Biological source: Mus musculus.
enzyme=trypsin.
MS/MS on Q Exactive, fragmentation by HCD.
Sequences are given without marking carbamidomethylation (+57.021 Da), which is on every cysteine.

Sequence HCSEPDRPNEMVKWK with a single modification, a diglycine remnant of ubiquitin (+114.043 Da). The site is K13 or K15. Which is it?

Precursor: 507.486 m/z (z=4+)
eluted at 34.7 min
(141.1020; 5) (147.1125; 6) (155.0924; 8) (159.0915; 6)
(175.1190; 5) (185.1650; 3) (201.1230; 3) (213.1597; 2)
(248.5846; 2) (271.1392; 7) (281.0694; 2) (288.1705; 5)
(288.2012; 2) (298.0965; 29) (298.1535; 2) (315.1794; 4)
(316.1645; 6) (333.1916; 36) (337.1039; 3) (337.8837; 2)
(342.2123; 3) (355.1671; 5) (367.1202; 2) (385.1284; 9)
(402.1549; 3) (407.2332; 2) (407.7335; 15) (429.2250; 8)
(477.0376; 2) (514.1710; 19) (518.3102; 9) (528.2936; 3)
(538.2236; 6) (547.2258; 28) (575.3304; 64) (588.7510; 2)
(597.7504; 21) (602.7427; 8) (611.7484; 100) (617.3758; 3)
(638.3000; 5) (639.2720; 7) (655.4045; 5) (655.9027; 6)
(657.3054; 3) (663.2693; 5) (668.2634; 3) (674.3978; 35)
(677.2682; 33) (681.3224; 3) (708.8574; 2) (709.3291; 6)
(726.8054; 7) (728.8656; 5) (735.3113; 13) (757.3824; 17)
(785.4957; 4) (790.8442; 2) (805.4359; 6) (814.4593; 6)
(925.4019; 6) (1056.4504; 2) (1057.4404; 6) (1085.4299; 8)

Checked against y1 at 147.1125 and y2 at 333.1916: K13 fits, no fit for K15. The answer is K13, corresponding to HCSEPDRPNEMVK(gg)WK.

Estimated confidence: firm, 99%
Ion assignments:
147.1125  y1
333.1916  y2
575.3304  y3
288.1705  y3++
674.3978  y4
805.4359  y5
708.8574  y10++
757.3824  y11++
298.0965  b2
385.1284  b3
514.1710  b4
547.2258  b9++
611.7484  b10++
677.2682  b11++
726.8054  b12++
315.1794  y2-H2O
316.1645  y2-NH3
367.1202  b3-H2O
248.5846  b4-H2O++
538.2236  b9-H2O++
602.7427  b10-H2O++
668.2634  b11-H2O++
342.2123  int. VK(gg)
429.2250  int. K(gg)W
528.2936  int. VK(gg)W
709.3291  int. PDRPNE
159.0915  immonium W